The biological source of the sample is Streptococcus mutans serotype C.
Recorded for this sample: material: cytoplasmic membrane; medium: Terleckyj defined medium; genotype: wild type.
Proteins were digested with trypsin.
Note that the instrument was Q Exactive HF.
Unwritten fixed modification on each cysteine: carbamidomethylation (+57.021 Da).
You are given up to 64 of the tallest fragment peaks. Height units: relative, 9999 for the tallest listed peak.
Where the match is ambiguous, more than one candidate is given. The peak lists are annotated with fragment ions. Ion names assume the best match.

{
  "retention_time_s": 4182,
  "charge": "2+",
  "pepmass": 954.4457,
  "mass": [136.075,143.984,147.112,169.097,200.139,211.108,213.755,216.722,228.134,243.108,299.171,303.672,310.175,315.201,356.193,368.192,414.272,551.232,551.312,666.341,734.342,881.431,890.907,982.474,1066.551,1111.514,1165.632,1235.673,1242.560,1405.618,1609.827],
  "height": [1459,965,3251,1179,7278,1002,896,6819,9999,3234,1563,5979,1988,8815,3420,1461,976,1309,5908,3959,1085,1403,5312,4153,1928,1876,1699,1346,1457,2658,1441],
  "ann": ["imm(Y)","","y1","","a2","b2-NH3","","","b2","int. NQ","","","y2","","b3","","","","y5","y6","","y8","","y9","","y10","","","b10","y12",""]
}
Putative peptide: INQFYMETSQN[Deamidated]GAIYK (prob. 99%)
Modified residues: deamidation on N11
Calculated mass: 1906.8771 Da
Error: -0.1 ppm
Matched intensity: 55%
Bond coverage: 10 of 15
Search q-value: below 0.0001
Source protein: PDZ domain-containing protein (IGS65_005330, A0AAX1K0X9)
Protein's organism: Streptococcus mutans
Neutral mass: 1906.877 Da